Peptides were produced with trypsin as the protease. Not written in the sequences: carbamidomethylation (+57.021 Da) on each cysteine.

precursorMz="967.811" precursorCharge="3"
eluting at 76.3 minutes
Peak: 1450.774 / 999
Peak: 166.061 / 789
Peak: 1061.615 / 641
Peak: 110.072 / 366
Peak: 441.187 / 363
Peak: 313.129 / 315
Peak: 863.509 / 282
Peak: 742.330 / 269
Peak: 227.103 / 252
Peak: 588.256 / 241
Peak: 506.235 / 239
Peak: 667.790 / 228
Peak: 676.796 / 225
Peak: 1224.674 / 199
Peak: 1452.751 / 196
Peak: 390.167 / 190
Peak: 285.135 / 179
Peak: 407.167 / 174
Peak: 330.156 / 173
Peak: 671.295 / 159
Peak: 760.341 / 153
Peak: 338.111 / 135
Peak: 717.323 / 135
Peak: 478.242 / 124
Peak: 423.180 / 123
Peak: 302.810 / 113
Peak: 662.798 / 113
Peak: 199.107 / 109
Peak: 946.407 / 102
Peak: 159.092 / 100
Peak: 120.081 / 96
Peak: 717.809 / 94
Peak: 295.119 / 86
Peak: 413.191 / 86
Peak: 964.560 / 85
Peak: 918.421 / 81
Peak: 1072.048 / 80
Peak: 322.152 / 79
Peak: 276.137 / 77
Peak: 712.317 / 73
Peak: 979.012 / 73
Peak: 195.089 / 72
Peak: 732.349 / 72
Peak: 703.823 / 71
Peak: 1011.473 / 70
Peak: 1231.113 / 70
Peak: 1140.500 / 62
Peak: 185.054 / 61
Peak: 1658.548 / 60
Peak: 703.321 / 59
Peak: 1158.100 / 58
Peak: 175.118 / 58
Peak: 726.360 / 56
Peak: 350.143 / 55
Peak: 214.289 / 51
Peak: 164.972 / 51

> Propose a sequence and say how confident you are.
[+27.9949]-HFQFTAWPDHGVPEYPTPFLAFLR, fairly high, 90%

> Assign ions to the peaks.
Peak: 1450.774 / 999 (y12)
Peak: 166.061 / 789 (b1)
Peak: 1061.615 / 641 (y9)
Peak: 110.072 / 366 (imm(H))
Peak: 441.187 / 363 (b3)
Peak: 313.129 / 315 (b2)
Peak: 863.509 / 282 (y7)
Peak: 742.330 / 269 (b6-H2O)
Peak: 227.103 / 252 (internal PE)
Peak: 588.256 / 241 (b4)
Peak: 506.235 / 239 (internal PDHGV)
Peak: 667.790 / 228 (b11-H2O++)
Peak: 676.796 / 225 (b11++)
Peak: 1224.674 / 199 (y10)
Peak: 1452.751 / 196 (?)
Peak: 390.167 / 190 (internal PEY)
Peak: 285.135 / 179 (a2)
Peak: 407.167 / 174 (internal PDHG)
Peak: 330.156 / 173 (?)
Peak: 671.295 / 159 (b5-H2O)
Peak: 760.341 / 153 (b6)
Peak: 338.111 / 135 (?)
Peak: 717.323 / 135 (b12-H2O++)
Peak: 478.242 / 124 (?)
Peak: 423.180 / 123 (b3-H2O)
Peak: 302.810 / 113 (?)
Peak: 662.798 / 113 (?)
Peak: 199.107 / 109 (internal PT)
Peak: 946.407 / 102 (b7)
Peak: 159.092 / 100 (imm(W))
Peak: 120.081 / 96 (imm(F))
Peak: 717.809 / 94 (b12-NH3++)
Peak: 295.119 / 86 (b2-H2O)
Peak: 413.191 / 86 (a3)
Peak: 964.560 / 85 (y8)
Peak: 918.421 / 81 (a7)
Peak: 1072.048 / 80 (?)
Peak: 322.152 / 79 (?)
Peak: 276.137 / 77 (?)
Peak: 712.317 / 73 (?)
Peak: 979.012 / 73 (?)
Peak: 195.089 / 72 (internal HG)
Peak: 732.349 / 72 (a6)
Peak: 703.823 / 71 (?)
Peak: 1011.473 / 70 (?)
Peak: 1231.113 / 70 (y21++)
Peak: 1140.500 / 62 (b9-H2O)
Peak: 185.054 / 61 (?)
Peak: 1658.548 / 60 (?)
Peak: 703.321 / 59 (?)
Peak: 1158.100 / 58 (?)
Peak: 175.118 / 58 (y1)
Peak: 726.360 / 56 (?)
Peak: 350.143 / 55 (internal PDH)
Peak: 214.289 / 51 (?)
Peak: 164.972 / 51 (?)